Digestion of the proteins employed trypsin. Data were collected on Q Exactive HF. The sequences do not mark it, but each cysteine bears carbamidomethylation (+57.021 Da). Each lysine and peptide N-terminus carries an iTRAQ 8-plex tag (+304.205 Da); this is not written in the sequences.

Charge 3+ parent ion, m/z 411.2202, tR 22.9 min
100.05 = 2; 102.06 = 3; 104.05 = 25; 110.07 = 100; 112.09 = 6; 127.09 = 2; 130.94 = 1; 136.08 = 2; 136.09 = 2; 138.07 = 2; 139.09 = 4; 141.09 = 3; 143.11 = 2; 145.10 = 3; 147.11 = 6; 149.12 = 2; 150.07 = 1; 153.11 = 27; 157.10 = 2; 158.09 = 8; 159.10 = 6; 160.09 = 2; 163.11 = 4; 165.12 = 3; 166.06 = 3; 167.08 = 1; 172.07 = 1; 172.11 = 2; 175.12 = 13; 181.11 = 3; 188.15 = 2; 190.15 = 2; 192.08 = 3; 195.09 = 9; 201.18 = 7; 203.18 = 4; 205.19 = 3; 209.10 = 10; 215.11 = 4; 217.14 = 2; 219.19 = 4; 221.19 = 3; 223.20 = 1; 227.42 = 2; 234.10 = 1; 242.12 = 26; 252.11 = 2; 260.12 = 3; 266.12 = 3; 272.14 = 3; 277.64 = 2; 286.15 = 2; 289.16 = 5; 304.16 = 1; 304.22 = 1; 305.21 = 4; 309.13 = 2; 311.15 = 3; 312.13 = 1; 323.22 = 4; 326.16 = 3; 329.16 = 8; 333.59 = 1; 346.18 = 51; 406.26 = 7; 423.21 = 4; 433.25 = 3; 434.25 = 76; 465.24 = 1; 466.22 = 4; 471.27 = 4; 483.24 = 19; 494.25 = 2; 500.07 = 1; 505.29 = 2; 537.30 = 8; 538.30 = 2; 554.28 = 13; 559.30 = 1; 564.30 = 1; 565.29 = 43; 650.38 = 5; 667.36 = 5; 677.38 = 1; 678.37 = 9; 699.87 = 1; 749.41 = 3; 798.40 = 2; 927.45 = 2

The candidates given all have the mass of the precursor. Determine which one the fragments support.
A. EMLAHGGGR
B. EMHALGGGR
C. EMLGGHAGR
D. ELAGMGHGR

Selected: A, EMLAHGGGR.

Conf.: very high
Ions assigned: E immonium (102.06), M immonium (104.05), H immonium (110.07), R-NH3 immonium (112.09), y1-NH3 (158.09), int GGG (172.07), y1 (175.12), int AH-CO (181.11), int HG (195.09), int AH (209.10), y2-NH3 (215.11), y5^2 (242.12), int HGG (252.11), int AHG (266.12), y3-NH3 (272.14), y6^2 (277.64), y3 (289.16), int HGGG (309.13), y4-NH3 (329.16), y4 (346.18), a1 (406.26), b1 (434.25), y5-NH3 (466.22), y5 (483.24), a2 (537.30), y6 (554.28), b2 (565.29), a3 (650.38), y7 (667.36), b3 (678.37), b4 (749.41), y8 (798.40)